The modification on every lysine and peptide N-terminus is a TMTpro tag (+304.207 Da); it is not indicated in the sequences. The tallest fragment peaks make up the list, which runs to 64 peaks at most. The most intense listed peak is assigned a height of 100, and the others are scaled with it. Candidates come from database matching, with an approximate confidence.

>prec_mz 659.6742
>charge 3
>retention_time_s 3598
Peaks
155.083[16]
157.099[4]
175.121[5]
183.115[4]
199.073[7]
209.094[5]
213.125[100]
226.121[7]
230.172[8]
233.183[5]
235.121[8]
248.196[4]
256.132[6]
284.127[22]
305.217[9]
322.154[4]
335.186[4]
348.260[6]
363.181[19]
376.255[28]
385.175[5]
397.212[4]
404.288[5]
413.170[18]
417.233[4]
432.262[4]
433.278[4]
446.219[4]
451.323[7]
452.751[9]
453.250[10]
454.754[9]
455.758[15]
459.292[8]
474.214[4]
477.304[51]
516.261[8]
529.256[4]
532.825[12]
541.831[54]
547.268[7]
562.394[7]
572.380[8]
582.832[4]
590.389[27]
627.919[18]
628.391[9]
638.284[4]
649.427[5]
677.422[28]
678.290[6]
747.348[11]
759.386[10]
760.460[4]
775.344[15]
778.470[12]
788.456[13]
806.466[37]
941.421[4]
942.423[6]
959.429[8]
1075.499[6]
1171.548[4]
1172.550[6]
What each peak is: 155.083 (int PG); 213.125 (y(2)); 226.121 (int PQ); 235.121 (int HP); 284.127 (int EPG); 305.217 (whole tag); 322.154 (int HPS); 348.260 (a(1)); 363.181 (int PQH); 376.255 (b(1)); 397.212 (y(4)); 413.170 (int EPGE); 459.292 (b(2)-H2O); 477.304 (b(2)); 516.261 (y(5)-H2O); 547.268 (int PQHPS); 562.394 (a(3)); 572.380 (b(3)-H2O); 590.389 (b(3)); 638.284 (int PGEEPQ); 649.427 (a(4)); 677.422 (b(4)); 759.386 (y(7)); 778.470 (a(5)); 788.456 (b(5)-H2O); 806.466 (b(5)); 1171.548 (y(11))
Sequences that fit:
* ATLSEPGEEPQHPSPP (confidence 0.99)
Chemical formula: C80[13C]7H134N20[15N]2O30
Calculated monoisotopic mass: 1975.9812 Da
Precursor error: +9.9 ppm
Explained intensity: 61%
Species: Mus musculus
Neutral mass: 1976.001 Da

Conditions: Taxonomy: Mus musculus. Experimental condition: run type: fraction series; material: neocortex; fraction: basic pH fraction 30. Peptides were produced with trypsin as the protease. Spectra were acquired by HCD fragmentation; the instrument was Orbitrap Exploris 480.